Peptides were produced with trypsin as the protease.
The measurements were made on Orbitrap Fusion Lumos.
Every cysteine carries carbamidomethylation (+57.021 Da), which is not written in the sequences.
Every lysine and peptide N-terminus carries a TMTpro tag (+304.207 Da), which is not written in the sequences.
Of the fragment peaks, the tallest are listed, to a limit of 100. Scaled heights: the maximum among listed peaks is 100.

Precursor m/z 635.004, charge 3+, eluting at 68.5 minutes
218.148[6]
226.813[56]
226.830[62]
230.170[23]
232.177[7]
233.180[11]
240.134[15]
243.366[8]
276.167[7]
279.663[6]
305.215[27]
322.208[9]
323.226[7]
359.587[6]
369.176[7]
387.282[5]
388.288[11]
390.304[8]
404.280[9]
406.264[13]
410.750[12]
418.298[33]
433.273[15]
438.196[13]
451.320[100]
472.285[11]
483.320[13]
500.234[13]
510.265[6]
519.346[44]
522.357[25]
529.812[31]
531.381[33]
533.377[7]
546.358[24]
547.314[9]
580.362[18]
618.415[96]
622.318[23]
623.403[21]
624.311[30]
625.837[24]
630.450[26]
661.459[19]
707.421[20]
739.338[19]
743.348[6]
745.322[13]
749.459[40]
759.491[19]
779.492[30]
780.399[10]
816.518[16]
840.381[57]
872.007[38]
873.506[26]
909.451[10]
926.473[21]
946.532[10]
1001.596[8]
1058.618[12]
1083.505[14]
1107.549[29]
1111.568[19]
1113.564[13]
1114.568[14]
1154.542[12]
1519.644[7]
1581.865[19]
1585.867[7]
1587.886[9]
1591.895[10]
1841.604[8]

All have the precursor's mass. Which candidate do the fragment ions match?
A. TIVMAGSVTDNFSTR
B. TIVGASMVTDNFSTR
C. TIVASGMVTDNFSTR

The answer is TIVMAGSVTDNFSTR, option A.

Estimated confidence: high
Annotated peaks: 276.167 (y2); 305.215 (intact tag); 406.264 (b1); 510.265 (y4); 519.346 (b2); 618.415 (b3); 624.311 (y5); 739.338 (y6); 749.459 (b4); 840.381 (y7); 946.532 (b7-H2O); 1083.505 (y10); 1154.542 (y11)